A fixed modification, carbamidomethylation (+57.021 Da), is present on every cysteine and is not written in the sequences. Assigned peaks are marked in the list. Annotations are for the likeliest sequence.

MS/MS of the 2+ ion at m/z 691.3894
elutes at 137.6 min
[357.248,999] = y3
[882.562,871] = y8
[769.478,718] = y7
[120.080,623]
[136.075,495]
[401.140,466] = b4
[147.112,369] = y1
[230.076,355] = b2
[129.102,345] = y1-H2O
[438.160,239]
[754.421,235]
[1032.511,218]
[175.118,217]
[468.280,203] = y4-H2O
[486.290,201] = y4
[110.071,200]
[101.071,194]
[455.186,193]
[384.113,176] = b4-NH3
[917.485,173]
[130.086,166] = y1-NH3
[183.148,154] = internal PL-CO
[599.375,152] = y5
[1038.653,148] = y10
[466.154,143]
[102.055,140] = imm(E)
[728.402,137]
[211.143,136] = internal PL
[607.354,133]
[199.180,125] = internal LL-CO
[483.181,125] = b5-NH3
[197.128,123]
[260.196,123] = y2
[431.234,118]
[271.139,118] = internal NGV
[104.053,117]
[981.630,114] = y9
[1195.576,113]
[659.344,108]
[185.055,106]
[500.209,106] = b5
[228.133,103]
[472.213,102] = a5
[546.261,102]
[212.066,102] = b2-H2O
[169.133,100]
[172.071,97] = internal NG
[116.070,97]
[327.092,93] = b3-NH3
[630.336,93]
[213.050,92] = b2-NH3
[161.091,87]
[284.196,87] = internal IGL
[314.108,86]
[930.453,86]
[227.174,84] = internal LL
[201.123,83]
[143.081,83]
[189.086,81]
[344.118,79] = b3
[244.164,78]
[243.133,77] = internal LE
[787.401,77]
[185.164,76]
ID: DNNGVIGLLEPLK 0.99
Molecular formula: C61H104N16O20
Monoisotopic mass: 1380.7613 Da
Mass error: +2.1 ppm
Cleavages seen: 10 of 12
Neutral mass: 1380.764 Da
Residues whose order the peaks leave open: D1-N2, G7-L8

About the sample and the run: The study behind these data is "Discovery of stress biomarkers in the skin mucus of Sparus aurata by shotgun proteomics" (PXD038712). The sample is from Sparus aurata. Experimental condition: material: skin mucus; treatment: hypoxia. Cleaved with trypsin. The instrument in this experiment was Q Exactive.